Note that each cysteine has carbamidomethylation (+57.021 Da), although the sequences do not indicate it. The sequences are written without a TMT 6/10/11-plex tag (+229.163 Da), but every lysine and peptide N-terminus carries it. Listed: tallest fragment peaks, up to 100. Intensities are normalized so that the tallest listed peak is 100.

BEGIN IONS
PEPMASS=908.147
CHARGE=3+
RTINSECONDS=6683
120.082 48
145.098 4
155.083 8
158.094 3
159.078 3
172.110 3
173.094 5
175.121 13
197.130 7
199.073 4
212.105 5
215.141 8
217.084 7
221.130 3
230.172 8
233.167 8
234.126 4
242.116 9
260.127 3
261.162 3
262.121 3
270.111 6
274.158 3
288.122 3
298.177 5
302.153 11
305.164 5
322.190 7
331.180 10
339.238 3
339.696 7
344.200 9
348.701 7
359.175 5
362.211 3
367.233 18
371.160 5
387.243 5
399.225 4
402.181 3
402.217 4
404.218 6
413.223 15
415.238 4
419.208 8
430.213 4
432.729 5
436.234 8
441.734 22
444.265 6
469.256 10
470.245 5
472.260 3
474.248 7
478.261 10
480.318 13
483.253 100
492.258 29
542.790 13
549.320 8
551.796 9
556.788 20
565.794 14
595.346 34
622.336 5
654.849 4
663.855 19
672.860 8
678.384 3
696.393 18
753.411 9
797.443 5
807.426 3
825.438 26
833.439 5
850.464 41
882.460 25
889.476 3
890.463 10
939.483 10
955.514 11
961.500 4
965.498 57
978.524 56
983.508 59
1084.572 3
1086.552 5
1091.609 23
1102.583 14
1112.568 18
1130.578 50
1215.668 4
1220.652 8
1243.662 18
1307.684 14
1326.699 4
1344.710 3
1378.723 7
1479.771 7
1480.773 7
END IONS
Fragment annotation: [(120.082, "immonium F"), (145.098, "internal TA-28"), (155.083, "internal GP"), (158.094, "y1-17"), (159.078, "internal GT"), (173.094, "internal TA"), (175.121, "y1"), (197.130, "internal IT-18"), (199.073, "internal DT-18"), (212.105, "internal GPG"), (215.141, "internal IT"), (217.084, "internal DT"), (230.172, "intact tag"), (233.167, "internal FI-28"), (234.126, "internal NF-28"), (242.116, "internal TAS-18"), (260.127, "internal TAS"), (261.162, "internal FI"), (262.121, "internal NF"), (270.111, "internal TEG-18"), (288.122, "internal TEG"), (298.177, "b3^2"), (302.153, "internal PGF"), (305.164, "y2-17"), (322.190, "y2"), (339.238, "a1"), (339.696, "b4-18^2"), (344.200, "internal TFI-18"), (348.701, "b4^2"), (359.175, "internal GPGF"), (362.211, "internal TFI"), (367.233, "b1"), (404.218, "b5-18^2"), (413.223, "b5^2"), (415.238, "internal PGFI"), (419.208, "y3-17"), (432.729, "b6-18^2"), (436.234, "y3"), (441.734, "b6^2"), (480.318, "b2"), (483.253, "b7-18^2"), (492.258, "b7^2"), (549.320, "y4"), (556.788, "b8-18^2"), (565.794, "b8^2"), (595.346, "b3"), (622.336, "b9^2"), (663.855, "b10-18^2"), (672.860, "b10^2"), (678.384, "b4-18"), (696.393, "b4"), (753.411, "y6"), (797.443, "a5"), (807.426, "b5-18"), (825.438, "b5"), (833.439, "y7-17"), (850.464, "y7"), (882.460, "b6"), (890.463, "y8-17"), (955.514, "a7"), (961.500, "y9-17"), (965.498, "b7-18"), (978.524, "y9"), (983.508, "b7"), (1091.609, "y10"), (1102.583, "a8"), (1112.568, "b8-18"), (1130.578, "b8"), (1215.668, "a9"), (1220.652, "y11"), (1243.662, "b9"), (1307.684, "y12"), (1326.699, "b10-18"), (1344.710, "b10"), (1378.723, "y13"), (1479.771, "y14"), (1480.773, "y14 isotope")]
Putative peptide: HLDTEGTFITASEIAGPGFINFR, 0.95
Mods: only the fixed ones | Calculated mass: 2721.3965 Da | Bonds covered: 20 of 22 | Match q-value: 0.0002 | Source protein: Arginine--tRNA ligase (argS, B8FZ89) | Organism: Desulfitobacterium hafniense | Measured neutral mass: 2721.419 Da | Order taken from the database: A15-G16, G18-F19

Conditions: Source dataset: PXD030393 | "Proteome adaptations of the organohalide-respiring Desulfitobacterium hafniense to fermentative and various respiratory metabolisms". organism=Desulfitobacterium hafniense DCB-2. Sample conditions: strain: DCB-2; material: cells; extract: OFF-Gel peptide fraction; fraction: 02. Protease for the digest: trypsin. Instrument: Orbitrap Fusion Lumos (fragmentation by HCD).